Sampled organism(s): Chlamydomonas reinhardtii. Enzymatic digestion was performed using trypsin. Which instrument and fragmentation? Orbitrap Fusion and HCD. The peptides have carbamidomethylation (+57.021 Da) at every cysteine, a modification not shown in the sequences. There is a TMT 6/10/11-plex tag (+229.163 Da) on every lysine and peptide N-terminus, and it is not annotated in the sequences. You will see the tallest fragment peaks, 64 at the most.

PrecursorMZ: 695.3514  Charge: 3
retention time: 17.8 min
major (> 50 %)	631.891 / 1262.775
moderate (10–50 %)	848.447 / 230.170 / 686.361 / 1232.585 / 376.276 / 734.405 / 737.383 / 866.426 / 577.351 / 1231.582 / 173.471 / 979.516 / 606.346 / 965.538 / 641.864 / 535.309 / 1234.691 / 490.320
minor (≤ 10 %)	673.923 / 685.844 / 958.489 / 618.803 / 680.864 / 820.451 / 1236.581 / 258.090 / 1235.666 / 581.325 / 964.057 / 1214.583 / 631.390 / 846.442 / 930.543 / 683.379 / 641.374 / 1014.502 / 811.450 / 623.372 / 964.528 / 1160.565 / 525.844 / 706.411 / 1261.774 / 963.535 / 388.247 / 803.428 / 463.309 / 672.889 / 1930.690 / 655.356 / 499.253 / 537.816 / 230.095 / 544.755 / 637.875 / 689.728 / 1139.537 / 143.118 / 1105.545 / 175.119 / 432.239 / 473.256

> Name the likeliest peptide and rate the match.
TGFAQNPCLECSNK - high

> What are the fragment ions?
mz,ion
848.447,b6
230.170,cleaved tag
376.276,y1
734.405,b5
737.383,y4
866.426,y5
577.351,y3
979.516,y6
606.346,b4
535.309,b3
490.320,y2
618.803,y8^2+
820.451,a6
706.411,a5
1139.537,y7

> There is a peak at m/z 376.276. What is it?
m/z 376.276 is due to y1, that is, the last residue (K), charge 1+.